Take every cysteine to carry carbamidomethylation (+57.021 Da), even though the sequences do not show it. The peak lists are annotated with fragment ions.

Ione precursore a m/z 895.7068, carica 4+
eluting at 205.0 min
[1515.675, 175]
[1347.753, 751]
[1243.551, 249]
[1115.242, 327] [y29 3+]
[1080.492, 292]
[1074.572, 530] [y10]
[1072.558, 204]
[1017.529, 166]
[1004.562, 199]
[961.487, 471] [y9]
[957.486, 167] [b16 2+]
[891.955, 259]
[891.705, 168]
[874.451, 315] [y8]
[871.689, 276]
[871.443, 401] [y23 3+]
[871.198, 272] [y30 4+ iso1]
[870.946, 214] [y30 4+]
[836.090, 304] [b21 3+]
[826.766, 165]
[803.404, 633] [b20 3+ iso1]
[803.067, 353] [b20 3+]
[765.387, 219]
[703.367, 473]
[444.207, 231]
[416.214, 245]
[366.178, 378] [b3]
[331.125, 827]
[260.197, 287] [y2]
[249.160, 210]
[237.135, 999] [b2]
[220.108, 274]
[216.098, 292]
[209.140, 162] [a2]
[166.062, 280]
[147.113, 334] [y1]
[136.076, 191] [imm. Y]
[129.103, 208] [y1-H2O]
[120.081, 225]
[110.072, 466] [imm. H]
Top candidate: VHEYNVLLETLSRTEEIHENVISPSDLSDIK [90%]
Elemental formula: C156H251N41O55; Monoisotopic mass: 3578.8104 Da; Error: -3.4 ppm; Protein match: Alpha-2-macroglobulin receptor-associated protein (LRPAP1, P30533); Location: 183-213; Taxon: Homo sapiens

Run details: The sample originates from Homo sapiens. Sample details: method: Q Exactive, LC-MS/MS. Protease used: trypsin. MS/MS fragmentation: HCD.